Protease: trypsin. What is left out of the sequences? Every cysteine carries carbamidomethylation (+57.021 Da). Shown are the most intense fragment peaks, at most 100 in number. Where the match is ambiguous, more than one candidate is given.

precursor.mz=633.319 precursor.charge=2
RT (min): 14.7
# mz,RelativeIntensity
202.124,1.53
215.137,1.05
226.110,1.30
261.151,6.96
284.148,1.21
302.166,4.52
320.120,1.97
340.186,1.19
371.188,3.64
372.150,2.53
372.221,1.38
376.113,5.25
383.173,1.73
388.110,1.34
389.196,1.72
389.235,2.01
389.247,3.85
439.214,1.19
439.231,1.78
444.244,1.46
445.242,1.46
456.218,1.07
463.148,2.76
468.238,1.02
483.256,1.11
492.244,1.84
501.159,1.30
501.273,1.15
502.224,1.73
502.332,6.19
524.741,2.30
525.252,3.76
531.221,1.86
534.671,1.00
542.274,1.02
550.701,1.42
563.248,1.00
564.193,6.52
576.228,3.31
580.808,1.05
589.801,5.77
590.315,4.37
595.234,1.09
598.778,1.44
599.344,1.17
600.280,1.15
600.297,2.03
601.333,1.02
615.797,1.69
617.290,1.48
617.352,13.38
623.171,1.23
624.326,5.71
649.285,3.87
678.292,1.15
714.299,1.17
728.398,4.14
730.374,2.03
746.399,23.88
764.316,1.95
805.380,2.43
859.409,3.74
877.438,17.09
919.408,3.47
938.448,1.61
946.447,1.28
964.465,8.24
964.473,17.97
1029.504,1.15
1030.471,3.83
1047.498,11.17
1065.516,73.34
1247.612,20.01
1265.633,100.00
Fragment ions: 1265.633 parent, 1065.516 y9, 746.399 y6, 964.473 y8, 877.438 y7, 617.352 y5, 1047.498 y9-H2O, 261.151 y2, 502.332 y4, 589.801 y10++, 624.326 parent-H2O++, 376.113 int(MED), 302.166 b3, 728.398 y6-H2O, 649.285 b6, 389.247 y3, 371.188 b4-H2O, 463.148 int(SMED), 524.741 y9-NH3++, 764.316 b7, 439.231 y7++, 502.224 b5-H2O, 389.196 b4, 372.221 y3-NH3, 946.447 y8-H2O, 599.344 y5-H2O, 215.137 int(IT), 580.808 y10-H2O++
Sequence: SITSMEDLKNK - very strong, 99%
Modifications: none | Cleavages seen: 9 of 10 | Stretches of unproven order: N10-K11